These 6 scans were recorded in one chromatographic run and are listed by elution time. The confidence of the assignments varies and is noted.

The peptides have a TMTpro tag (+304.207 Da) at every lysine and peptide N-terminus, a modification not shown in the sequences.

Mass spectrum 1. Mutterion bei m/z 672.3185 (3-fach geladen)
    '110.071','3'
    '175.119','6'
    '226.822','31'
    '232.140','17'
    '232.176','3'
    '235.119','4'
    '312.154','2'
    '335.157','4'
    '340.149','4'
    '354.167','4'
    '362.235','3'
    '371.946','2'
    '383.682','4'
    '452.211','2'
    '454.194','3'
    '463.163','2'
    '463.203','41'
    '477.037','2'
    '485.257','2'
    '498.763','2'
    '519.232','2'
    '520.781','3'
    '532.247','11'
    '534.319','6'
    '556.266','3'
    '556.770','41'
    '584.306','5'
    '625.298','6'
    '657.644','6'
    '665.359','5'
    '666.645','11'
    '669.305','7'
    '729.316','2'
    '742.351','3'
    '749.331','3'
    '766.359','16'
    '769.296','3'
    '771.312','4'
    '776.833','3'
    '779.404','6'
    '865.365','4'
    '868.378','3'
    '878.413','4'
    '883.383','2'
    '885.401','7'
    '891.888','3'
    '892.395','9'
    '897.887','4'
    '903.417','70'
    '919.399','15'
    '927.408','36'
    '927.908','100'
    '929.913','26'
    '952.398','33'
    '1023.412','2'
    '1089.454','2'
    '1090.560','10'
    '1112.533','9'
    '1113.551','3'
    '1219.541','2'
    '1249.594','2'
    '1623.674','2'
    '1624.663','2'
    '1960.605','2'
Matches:
* GTAMNPVDHPHGGGEGR with a sodium ion in place of a proton (+21.982 Da); the site is not settled 90%
Precursor neutral mass: 2013.934 Da
Fragment matches: 903.417 = y9 | 232.140 = y2 | 766.359 = y8 | 666.645 = precursor-NH3 3+ | 532.247 = y6 | 1112.533 = b8 | 885.401 = y9-H2O | 669.305 = y7 | 534.319 = b3 | 779.404 = b5 | 175.119 = y1 | 625.298 = b9 2+ | 665.359 = b4 | 383.682 = y8 2+ | 335.157 = y7 2+ | 110.071 = imm. H | 776.833 = y15 2+ | 362.235 = b1 | 749.331 = y8-NH3 | 742.351 = b11 2+ | 452.211 = y9 2+ | 1249.594 = b9

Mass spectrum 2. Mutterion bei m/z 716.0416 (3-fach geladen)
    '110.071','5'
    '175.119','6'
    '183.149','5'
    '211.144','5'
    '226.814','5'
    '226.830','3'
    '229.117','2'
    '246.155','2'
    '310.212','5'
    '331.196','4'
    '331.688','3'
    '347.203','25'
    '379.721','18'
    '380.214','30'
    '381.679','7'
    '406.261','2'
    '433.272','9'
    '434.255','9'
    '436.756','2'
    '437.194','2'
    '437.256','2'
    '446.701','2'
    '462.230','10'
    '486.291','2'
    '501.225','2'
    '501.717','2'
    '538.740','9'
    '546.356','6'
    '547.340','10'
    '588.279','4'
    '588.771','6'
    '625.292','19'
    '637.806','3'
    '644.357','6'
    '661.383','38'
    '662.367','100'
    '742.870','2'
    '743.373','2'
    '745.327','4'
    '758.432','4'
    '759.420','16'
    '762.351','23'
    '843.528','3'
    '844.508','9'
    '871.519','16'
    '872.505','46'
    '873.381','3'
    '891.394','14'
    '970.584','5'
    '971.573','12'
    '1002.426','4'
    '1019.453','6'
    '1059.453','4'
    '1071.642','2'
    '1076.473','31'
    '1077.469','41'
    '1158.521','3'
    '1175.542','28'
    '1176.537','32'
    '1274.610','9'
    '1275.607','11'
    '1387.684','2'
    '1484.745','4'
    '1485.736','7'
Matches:
* Q[+0.9840]LDPLVVGQEHYDTAR 98%
Bond coverage: 15 of 15
Precursor neutral mass: 2145.103 Da
Fragment matches: 662.367 = b3 | 872.505 = b5 | 1077.469 = y9 iso1 | 1176.537 = y10 iso1 | 1076.473 = y9 | 1175.542 = y10 | 347.203 = y3 | 762.351 = y6 | 625.292 = y5 | 759.420 = b4 | 891.394 = y7 | 971.573 = b6 | 1275.607 = y11 iso1 | 462.230 = y4 | 547.340 = b2 | 434.255 = b1 | 538.740 = y9 2+ | 1274.610 = y11 | 844.508 = a5 | 381.679 = y6 2+ | 1485.736 = y13 iso1 | 175.119 = y1 | 644.357 = b3-H2O | 1019.453 = y8 | 110.071 = imm. H | 211.144 = int PL | 183.149 = int PL-CO | 310.212 = int PLV | 1484.745 = y13 | 588.279 = y10 2+ | 1059.453 = y9-NH3 | 1002.426 = y8-NH3 | 745.327 = y6-NH3 | 873.381 = y7-H2O | 1158.521 = y10-NH3 | 637.806 = y11 2+ | 246.155 = y2 | 501.717 = y8-NH3 2+ | 743.373 = y13 2+ iso1 | 501.225 = y8-H2O 2+ | 229.117 = int LD | 406.261 = a1 | 1387.684 = y12 | 437.194 = y7-H2O 2+ | 742.870 = y13 2+

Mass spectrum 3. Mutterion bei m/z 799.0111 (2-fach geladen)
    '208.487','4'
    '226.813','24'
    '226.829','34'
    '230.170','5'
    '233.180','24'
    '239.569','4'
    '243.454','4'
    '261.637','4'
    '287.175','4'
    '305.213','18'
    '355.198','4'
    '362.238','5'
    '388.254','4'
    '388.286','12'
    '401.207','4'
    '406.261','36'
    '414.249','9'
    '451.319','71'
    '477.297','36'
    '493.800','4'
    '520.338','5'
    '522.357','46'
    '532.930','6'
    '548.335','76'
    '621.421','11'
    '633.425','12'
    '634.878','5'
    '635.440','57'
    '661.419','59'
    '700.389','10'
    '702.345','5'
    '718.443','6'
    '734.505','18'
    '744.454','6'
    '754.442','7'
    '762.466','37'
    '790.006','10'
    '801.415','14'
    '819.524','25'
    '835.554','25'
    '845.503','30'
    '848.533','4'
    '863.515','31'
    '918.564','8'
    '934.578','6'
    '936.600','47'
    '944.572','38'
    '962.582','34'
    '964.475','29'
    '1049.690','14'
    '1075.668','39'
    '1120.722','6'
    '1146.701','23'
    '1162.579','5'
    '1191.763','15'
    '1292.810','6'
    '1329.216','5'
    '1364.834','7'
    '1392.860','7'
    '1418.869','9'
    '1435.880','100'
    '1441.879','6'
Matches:
* TAAITTVLAK 99%
Bond coverage: 9 of 9
Precursor neutral mass: 1596.008 Da
Fragment matches: 548.335 = b3 | 451.319 = y1 | 661.419 = b4 | 635.440 = y3 | 936.600 = y6 | 522.357 = y2 | 1075.668 = b8 | 944.572 = b7-H2O | 762.466 = b5 | 406.261 = b1 | 477.297 = b2 | 962.582 = b7 | 863.515 = b6 | 845.503 = b6-H2O | 835.554 = y5 | 1146.701 = b9 | 734.505 = y4 | 305.213 = intact tag | 1191.763 = y9 | 1049.690 = y7 | 633.425 = a4 | 790.006 = precursor-H2O 2+ | 744.454 = b5-H2O | 1120.722 = y8 | 520.338 = a3

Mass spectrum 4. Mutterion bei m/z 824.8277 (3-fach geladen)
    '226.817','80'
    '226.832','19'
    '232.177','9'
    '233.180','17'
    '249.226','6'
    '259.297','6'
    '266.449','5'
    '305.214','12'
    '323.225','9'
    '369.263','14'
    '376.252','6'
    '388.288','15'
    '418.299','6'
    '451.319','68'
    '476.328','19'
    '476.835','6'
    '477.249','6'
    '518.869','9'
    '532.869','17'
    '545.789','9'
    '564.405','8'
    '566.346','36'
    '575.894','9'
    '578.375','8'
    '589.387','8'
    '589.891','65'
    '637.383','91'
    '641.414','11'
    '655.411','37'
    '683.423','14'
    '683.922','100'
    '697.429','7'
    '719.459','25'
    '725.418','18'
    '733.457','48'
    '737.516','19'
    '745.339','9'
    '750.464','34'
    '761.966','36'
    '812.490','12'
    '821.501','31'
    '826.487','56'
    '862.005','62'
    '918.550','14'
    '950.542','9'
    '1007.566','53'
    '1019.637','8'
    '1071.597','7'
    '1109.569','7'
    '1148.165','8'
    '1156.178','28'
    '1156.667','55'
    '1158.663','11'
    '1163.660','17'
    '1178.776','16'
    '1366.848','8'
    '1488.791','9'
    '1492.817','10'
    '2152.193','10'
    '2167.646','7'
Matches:
* KITLNMGVGEAIADK 99%
Bond coverage: 13 of 14
Precursor neutral mass: 2471.461 Da
Fragment matches: 683.922 = b7 2+ | 637.383 = y3 | 451.319 = y1 | 589.891 = b5 2+ | 862.005 = b11 2+ | 826.487 = b10 2+ | 1007.566 = y7 | 733.457 = b8 2+ | 655.411 = b6 2+ | 761.966 = b9 2+ | 566.346 = y2 | 750.464 = y4 | 821.501 = y5 | 737.516 = b1 | 476.328 = b3 2+ | 1163.660 = y9 | 532.869 = b4 2+ | 1178.776 = b5 | 918.550 = b12 2+ | 369.263 = b1 2+ | 305.214 = intact tag | 950.542 = y6

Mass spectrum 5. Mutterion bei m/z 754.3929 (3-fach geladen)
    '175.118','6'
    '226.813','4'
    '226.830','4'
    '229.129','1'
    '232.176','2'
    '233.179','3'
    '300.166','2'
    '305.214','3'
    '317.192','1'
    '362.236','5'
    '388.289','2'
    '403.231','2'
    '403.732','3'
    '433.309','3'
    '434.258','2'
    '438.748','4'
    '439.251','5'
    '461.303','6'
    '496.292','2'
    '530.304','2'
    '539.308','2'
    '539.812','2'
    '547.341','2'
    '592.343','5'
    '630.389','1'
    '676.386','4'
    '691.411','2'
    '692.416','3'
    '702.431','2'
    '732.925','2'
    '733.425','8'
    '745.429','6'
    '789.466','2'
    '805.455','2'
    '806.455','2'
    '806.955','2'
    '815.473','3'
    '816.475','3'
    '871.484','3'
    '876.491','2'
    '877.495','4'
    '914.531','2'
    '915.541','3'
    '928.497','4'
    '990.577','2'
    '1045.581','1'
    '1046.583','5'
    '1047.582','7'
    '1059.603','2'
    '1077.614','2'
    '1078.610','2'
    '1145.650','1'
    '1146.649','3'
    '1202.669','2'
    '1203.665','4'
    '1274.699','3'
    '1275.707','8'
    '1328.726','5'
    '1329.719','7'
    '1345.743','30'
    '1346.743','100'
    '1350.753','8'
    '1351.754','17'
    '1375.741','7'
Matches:
* EIELEDKFENMGAQ 75%
Precursor neutral mass: 2260.157 Da
Fragment matches: 733.425 = b7 2+ | 928.497 = b10 2+ | 676.386 = b3 | 305.214 = intact tag | 871.484 = b9 2+ | 806.955 = b8 2+ | 434.258 = b1 | 789.466 = b4 | 547.341 = b2

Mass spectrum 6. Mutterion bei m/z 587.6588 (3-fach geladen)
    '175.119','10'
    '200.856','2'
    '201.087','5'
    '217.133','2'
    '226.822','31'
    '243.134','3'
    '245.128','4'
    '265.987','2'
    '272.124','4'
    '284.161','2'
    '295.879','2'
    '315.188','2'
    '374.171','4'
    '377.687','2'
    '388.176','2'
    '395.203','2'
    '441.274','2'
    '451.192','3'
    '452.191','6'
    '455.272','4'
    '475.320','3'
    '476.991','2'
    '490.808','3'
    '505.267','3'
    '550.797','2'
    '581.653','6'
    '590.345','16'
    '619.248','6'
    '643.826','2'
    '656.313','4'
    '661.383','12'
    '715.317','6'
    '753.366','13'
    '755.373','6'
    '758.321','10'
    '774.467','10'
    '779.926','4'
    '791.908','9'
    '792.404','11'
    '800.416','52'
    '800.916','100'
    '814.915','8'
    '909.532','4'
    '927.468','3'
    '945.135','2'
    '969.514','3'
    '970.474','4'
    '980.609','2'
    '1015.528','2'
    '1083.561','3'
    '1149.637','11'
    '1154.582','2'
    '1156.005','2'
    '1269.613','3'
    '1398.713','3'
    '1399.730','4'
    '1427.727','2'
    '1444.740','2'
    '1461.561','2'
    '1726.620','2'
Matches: no reliable match
Precursor neutral mass: 1759.955 Da

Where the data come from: Protein digestion was performed with trypsin. Mass spectrometer: Orbitrap Fusion Lumos.